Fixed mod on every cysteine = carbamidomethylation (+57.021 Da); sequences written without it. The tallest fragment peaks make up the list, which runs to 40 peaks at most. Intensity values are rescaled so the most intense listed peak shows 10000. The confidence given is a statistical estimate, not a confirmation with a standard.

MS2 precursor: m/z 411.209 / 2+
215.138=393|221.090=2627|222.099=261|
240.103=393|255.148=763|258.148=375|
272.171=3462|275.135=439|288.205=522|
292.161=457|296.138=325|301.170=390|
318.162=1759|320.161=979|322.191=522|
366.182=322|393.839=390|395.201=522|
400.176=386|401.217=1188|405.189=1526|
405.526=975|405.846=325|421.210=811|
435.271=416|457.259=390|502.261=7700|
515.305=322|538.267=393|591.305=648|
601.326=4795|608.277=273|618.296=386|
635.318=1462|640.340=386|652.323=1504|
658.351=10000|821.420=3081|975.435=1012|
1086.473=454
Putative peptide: YGVTEPR - high, 99%
Chemical formula: C36H56N10O12
Theoretical neutral mass: 820.4079 Da
Bond coverage: 5 of 6
Annotated peaks: 221.090 -> b2, 255.148 -> y2-17, 272.171 -> y2, 292.161 -> a3, 301.170 -> y5^2, 320.161 -> b3, 401.217 -> y3, 421.210 -> b4, 502.261 -> y4, 601.326 -> y5, 640.340 -> y6-18, 658.351 -> y6, 821.420 -> precursor

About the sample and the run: In terms of species, the sample is from Oncorhynchus mykiss. Conditions of this sample: material: posterior intestinal mucosa; treatment: mock exposure (sterile tryptic soya broth); time: 3 days post exposure; extract: FASP tryptic digest. Protease: trypsin. What were the spectra measured on? TripleTOF 5600.